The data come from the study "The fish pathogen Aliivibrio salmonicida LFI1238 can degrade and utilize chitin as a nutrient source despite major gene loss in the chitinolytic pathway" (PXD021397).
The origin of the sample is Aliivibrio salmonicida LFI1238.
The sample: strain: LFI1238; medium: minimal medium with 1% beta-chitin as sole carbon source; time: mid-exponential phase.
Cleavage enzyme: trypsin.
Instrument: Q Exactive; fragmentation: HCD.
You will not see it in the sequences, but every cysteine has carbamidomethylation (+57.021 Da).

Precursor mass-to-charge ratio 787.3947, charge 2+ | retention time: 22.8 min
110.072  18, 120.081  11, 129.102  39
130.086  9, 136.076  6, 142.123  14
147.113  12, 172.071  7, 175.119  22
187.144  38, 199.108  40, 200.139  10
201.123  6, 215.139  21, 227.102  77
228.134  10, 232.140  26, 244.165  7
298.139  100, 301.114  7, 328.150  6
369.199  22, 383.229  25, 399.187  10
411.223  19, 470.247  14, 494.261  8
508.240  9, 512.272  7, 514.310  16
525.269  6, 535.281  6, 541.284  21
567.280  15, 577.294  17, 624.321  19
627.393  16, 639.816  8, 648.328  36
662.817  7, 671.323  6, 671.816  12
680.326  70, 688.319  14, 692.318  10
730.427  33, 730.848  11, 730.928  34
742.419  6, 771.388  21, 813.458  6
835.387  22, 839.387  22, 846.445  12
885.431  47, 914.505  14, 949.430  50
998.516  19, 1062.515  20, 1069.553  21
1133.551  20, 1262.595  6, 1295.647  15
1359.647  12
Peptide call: ITPEAINFM(+15.99)ATHGR
How sure: almost certain
Bonds covered: 13 of 13
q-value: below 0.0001
Peak identities:
internal PEA	298.139
y12²⁺	680.326
y8	949.430
y8-CH4SO	885.431
a2	187.144
y12-CH4SO²⁺	648.328
y2	232.140
y1	175.119
y7	835.387
y3	369.199
b2	215.139
y10-CH4SO	1069.553
y7-CH4SO	771.388
y5	541.284
y10	1133.551
y9	1062.515
y9-CH4SO	998.516
y6-CH4SO	624.321
internal PEAI	411.223
H immonium	110.072
y12-CH4SO	1295.647
y10²⁺	567.280
y6	688.319
y4	470.247
y12	1359.647
F immonium	120.081
y13²⁺	730.848
internal TPEA	399.187
b5-H2O	494.261
b5	512.272
b12-H2O²⁺	662.817
y12-H2O²⁺	671.323
internal PEAIN	525.269
y11	1262.595
y10-CH4SO²⁺	535.281
internal TPE	328.150